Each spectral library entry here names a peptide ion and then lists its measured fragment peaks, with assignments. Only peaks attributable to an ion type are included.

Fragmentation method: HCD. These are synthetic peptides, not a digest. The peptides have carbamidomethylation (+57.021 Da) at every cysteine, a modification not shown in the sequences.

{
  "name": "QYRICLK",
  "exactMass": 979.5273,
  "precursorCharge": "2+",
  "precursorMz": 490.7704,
  "mzs": [129.102, 130.086, 133.042, 147.113, 242.185, 260.197, 264.133, 352.170, 352.666, 361.175, 408.712, 417.719, 420.228, 426.744, 448.226, 481.766, 482.260, 533.317, 544.284, 561.315, 672.387, 689.409, 704.319, 721.342, 806.432, 816.414, 817.404, 834.429],
  "intensities": [11.4, 4.6, 1.2, 12.9, 1.3, 4.0, 1.8, 1.7, 1.2, 5.1, 1.4, 3.8, 3.9, 1.9, 1.7, 62.4, 100.0, 2.4, 2.3, 1.9, 1.3, 2.0, 3.0, 8.7, 6.4, 1.2, 4.4, 12.0],
  "ann": ["y1-H2O+", "y1-NH3+", "imm C(cam)", "y1+", "y2-H2O+", "y2+", "a2+", "b5-H2O++", "b5-NH3++", "b5++", "b6-H2O++", "b6++", "y3+", "y6++", "b3+", "precursor-H2O++", "precursor-NH3++", "y4+", "b4-NH3+", "b4+", "y5-NH3+", "y5+", "b5-NH3+", "b5+", "a6+", "b6-H2O+", "b6-NH3+", "b6+"]
}
How sure: 0.99